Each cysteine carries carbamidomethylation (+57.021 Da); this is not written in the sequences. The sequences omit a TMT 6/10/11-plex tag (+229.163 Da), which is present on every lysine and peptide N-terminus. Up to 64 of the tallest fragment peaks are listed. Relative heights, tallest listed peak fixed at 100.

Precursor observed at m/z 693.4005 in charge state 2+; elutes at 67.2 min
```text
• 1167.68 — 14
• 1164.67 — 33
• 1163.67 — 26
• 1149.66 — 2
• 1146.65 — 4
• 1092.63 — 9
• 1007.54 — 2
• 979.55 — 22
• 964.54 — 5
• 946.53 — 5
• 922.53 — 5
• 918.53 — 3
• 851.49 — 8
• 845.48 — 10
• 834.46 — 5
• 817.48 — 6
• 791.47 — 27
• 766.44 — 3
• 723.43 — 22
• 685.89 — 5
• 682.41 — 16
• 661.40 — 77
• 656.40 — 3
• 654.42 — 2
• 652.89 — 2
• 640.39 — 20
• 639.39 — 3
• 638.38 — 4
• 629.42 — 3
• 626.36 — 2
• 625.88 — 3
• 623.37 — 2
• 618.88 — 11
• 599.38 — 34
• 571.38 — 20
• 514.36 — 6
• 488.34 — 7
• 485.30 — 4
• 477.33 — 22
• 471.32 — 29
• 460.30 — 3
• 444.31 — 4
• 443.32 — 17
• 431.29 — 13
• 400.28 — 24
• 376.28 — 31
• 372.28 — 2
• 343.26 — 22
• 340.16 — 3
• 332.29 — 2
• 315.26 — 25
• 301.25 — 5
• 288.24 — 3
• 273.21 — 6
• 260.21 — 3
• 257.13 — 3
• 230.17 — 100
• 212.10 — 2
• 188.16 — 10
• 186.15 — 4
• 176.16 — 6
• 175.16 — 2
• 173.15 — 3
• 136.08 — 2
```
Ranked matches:
  LGAQM(ox)YTK - confident, 99%
Modifications: oxidation on M5 | Calculated monoisotopic mass: 1384.7790 Da | Backbone bonds with an ion: 7 of 7 | Protein: Large ribosomal subunit protein uL13 (rplM, B8FW04) | Protein positions: 114-121 | Organism: Desulfitobacterium hafniense | Measured neutral mass: 1384.786 Da
Peak labels: immonium Y = 136.08, intact tag = 230.17, int(GAQ) = 257.13, a1 = 315.26, b1 = 343.26, a2 = 372.28, y1 = 376.28, b2 = 400.28, a3 = 443.32, y2-NH3 = 460.30, b3 = 471.32, y2 = 477.33, a4 = 571.38, b4 = 599.38, y3-NH3 = 623.37, y3 = 640.39, prec-CH4SO++ = 661.40, b5-CH4SO = 682.41, y4-CH4SO = 723.43, b6-CH4SO = 845.48, y5-CH4SO = 851.49, y6-CH4SO = 922.53, b7-CH4SO = 946.53, y7-CH4SO = 979.55

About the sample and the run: Sample species: Desulfitobacterium hafniense DCB-2. Conditions of this sample: strain: DCB-2; material: cells; extract: OFF-Gel peptide fraction; fraction: 12. Proteins were cut into peptides with trypsin. Recorded with HCD fragmentation (instrument: Orbitrap Fusion Lumos).